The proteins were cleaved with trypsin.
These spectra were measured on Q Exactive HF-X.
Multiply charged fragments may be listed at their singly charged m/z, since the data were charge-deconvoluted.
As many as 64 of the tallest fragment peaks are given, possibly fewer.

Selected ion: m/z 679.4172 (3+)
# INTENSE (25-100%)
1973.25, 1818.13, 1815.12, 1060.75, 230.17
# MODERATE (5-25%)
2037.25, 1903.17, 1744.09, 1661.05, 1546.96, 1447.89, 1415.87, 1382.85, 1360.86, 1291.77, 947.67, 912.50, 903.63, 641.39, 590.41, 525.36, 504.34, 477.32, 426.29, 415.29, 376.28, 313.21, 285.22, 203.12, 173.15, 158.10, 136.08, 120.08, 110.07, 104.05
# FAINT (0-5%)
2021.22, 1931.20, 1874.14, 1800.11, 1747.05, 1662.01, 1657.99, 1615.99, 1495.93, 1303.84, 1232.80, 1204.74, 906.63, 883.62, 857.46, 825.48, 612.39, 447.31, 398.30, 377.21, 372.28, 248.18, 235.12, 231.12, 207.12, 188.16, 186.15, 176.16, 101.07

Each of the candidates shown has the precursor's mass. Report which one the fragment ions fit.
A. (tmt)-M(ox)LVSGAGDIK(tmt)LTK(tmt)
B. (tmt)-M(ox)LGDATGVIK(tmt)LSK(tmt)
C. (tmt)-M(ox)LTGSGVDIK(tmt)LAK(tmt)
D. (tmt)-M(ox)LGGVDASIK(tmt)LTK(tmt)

Answer A: (tmt)-M(ox)LVSGAGDIK(tmt)LTK(tmt). Matched b and y ion counts: 11 for A, 3 for B, 4 for C and 7 for D.

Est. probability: 99%
Fragment assignments: 104.05 M immonium, 230.17 cleaved tag, 376.28 y1, 377.21 b1, 426.29 b2-CH4SO, 477.32 y2, 525.36 b3-CH4SO, 590.41 y3, 612.39 b4-CH4SO, 912.50 b8-CH4SO, 947.67 y4, 1060.75 y5, 1232.80 y7, 1303.84 y8, 1360.86 y9, 1382.85 b10-CH4SO, 1447.89 y10, 1495.93 b11-CH4SO, 1546.96 y11